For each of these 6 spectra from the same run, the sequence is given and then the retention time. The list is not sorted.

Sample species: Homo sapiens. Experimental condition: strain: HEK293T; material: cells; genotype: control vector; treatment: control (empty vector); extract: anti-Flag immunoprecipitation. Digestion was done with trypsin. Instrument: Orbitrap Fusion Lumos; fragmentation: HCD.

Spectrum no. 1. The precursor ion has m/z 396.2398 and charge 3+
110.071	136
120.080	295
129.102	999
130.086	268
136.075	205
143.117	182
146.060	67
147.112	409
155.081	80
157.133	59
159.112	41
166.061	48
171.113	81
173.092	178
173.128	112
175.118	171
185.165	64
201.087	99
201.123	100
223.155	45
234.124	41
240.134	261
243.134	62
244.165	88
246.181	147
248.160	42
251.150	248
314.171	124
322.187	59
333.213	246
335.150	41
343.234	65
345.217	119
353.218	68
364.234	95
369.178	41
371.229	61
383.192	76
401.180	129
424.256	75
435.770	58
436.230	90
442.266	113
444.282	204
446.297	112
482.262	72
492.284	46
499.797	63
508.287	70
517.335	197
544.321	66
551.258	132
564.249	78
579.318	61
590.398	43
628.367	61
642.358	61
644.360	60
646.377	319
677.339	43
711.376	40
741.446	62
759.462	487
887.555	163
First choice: VAEKLEALSVK
Confidence: 0.99
What each peak is:
129.102 y1-H2O
130.086 y1-NH3
143.117 a2
147.112 y1
171.113 b2
246.181 y2
314.171 LEA internal
333.213 y3
371.229 y7-H2O++
435.770 y8-NH3++
442.266 AEKL internal
444.282 y8++
446.297 y4
499.797 y9-H2O++
517.335 y5
544.321 y10++
628.367 y6-H2O
646.377 y6
741.446 y7-H2O
759.462 y7
887.555 y8
RT: 29.3 min

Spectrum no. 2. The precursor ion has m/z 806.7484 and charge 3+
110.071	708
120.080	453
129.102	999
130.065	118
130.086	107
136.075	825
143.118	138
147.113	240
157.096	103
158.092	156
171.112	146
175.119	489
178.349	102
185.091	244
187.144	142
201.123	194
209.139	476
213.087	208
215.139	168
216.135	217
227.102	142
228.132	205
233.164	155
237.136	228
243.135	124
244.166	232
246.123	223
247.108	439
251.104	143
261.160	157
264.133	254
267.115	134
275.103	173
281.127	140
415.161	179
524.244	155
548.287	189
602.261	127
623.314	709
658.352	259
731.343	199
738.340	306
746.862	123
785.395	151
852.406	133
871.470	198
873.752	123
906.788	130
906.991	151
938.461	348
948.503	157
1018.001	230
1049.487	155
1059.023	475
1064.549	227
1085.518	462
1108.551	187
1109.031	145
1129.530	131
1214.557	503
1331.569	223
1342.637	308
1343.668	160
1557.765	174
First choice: QYTGINAISKKEFSIDVGYER
Confidence: 0.99
What each peak is:
120.080 F immonium
136.075 Y immonium
158.092 y1-NH3
175.119 y1
264.133 a2
275.103 b2-NH3
524.244 y4
623.314 y5
658.352 b12-H2O++
731.343 b7-NH3
738.340 y6
871.470 y15++
938.461 y8
1085.518 y9
1214.557 y10
1342.637 y11
1557.765 y13
RT: 39.7 min

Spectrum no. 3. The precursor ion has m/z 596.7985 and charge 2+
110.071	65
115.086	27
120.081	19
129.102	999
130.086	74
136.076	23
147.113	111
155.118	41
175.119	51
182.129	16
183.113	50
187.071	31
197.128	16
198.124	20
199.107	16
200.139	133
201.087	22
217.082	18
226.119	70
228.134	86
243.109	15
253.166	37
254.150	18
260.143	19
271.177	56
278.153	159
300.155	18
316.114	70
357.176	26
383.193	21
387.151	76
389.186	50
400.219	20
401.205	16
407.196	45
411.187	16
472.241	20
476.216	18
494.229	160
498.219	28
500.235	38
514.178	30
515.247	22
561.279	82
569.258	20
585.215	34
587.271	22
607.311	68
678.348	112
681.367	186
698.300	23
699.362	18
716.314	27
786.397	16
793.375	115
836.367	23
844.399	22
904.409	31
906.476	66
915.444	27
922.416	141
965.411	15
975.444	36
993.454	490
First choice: AKAEDALSEMK
Confidence: 0.99
What each peak is:
129.102 y1-H2O
130.086 y1-NH3
147.113 y1
182.129 b2-H2O
183.113 b2-NH3
187.071 DA internal
200.139 b2
201.087 AE internal
217.082 SE internal
253.166 b3-H2O
254.150 b3-NH3
260.143 y2-H2O
271.177 b3
278.153 y2
300.155 DAL internal
316.114 AED internal
383.193 b4-NH3
387.151 AEDA internal
389.186 y3-H2O
400.219 b4
401.205 ALSE internal
407.196 y3
476.216 y4-H2O
494.229 y4
498.219 b5-NH3
515.247 b5
561.279 y10++
569.258 b6-NH3
607.311 y5
678.348 y6
699.362 b7
786.397 b8
793.375 y7
904.409 y8-H2O
915.444 b9
922.416 y8
975.444 y9-H2O
993.454 y9
RT: 24.4 min

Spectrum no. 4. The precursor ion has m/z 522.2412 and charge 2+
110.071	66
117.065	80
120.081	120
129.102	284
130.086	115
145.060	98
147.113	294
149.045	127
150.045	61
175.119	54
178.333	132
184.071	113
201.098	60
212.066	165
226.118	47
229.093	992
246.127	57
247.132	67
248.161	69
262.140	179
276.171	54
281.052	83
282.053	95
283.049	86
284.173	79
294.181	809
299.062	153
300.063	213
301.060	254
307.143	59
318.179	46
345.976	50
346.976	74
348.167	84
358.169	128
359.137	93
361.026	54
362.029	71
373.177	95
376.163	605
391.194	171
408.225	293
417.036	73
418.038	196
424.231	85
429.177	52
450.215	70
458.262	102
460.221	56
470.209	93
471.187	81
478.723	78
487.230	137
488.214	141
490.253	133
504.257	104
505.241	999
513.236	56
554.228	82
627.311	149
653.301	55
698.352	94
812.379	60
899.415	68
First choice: SGSNAHVEDK
Confidence: 0.99
What each peak is:
110.071 H immonium
117.065 a2
129.102 y1-H2O
130.086 y1-NH3
145.060 b2
147.113 y1
262.140 y2
373.177 y3-H2O
450.215 y8++
470.209 y9-NH3++
478.723 y9++
490.253 y4
513.236 parent-H2O++
554.228 b6
627.311 y5
653.301 b7
698.352 y6
812.379 y7
899.415 y8
RT: 1.1 min

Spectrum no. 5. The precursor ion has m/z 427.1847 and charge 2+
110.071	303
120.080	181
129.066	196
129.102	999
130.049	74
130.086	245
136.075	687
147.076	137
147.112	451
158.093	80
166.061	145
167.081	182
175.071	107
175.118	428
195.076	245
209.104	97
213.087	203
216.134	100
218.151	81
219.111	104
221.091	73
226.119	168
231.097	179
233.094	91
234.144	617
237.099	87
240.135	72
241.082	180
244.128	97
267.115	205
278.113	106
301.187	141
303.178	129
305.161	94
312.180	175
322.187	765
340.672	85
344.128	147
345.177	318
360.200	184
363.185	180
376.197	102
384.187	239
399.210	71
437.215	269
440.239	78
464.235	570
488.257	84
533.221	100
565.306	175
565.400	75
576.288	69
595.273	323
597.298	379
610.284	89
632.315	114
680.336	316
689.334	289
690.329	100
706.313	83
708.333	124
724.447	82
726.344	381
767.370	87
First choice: EEMTESK
Confidence: 0.98
What each peak is:
129.102 y1-H2O
130.086 y1-NH3
147.112 y1
216.134 y2-H2O
231.097 a2
234.144 y2
241.082 b2-H2O
345.177 y3-H2O
363.185 y3
464.235 y4
595.273 y5
RT: 11.6 min

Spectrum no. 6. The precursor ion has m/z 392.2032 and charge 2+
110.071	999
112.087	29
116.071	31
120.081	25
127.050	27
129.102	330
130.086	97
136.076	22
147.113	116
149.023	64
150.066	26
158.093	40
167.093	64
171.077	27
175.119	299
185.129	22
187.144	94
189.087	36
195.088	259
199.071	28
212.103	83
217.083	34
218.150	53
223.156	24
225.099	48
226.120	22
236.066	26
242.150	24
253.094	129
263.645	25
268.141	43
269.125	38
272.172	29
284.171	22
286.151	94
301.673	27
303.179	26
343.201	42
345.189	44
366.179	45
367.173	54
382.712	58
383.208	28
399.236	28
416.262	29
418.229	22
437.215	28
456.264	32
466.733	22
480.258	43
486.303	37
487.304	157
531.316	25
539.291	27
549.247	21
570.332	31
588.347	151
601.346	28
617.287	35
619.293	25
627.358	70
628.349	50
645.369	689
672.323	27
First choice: DHLAEAK
Confidence: 0.95
What each peak is:
110.071 H immonium
129.102 y1-H2O
130.086 y1-NH3
147.113 y1
218.150 y2
225.099 a2
253.094 b2
366.179 b3
418.229 y4
437.215 b4
531.316 y5
RT: 10.4 min